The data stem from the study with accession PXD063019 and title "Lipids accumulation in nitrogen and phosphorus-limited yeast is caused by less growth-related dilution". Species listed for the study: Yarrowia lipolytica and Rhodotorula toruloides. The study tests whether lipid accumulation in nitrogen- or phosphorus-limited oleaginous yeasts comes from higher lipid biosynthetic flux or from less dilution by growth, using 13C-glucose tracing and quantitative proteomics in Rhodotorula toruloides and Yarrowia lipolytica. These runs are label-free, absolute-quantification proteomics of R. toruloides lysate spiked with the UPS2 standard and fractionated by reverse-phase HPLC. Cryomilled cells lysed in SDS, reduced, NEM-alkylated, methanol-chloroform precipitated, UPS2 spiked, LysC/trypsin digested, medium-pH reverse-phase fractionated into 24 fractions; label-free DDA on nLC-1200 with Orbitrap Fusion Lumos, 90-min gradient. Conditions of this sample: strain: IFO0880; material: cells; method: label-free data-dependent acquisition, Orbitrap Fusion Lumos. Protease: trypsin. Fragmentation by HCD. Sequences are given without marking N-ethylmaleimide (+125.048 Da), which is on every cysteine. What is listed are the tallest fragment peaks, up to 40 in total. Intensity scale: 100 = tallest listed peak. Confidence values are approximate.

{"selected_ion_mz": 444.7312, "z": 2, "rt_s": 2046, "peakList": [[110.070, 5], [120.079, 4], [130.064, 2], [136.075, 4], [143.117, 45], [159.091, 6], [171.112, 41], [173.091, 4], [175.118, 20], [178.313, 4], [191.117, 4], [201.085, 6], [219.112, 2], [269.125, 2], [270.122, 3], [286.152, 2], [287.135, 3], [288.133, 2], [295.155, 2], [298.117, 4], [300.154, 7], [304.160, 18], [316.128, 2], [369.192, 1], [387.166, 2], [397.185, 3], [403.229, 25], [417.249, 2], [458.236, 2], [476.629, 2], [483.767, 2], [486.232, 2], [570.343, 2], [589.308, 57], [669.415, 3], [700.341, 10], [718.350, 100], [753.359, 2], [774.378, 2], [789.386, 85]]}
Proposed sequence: VAEWVER (99%)
Modified residues: none
Chemical formula: C40H61N11O12
Error: -2.6 ppm
Intensity explained: 90%
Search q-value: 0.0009
Termini: one end was not made by the enzyme
Order taken from the database: none
Labelled peaks: 143.12 a2, 159.09 W immonium, 171.11 b2, 173.09 int(AE-CO), 175.12 y1, 201.09 int(AE), 286.15 y2-H2O, 287.14 y2-NH3, 288.13 int(EW-CO), 295.16 y4++, 298.12 int(EW-H2O), 300.15 b3, 304.16 y2, 316.13 int(EW), 387.17 int(AEW), 403.23 y3, 458.24 a4, 486.23 b4, 589.31 y4, 700.34 y5-H2O, 718.35 y5, 789.39 y6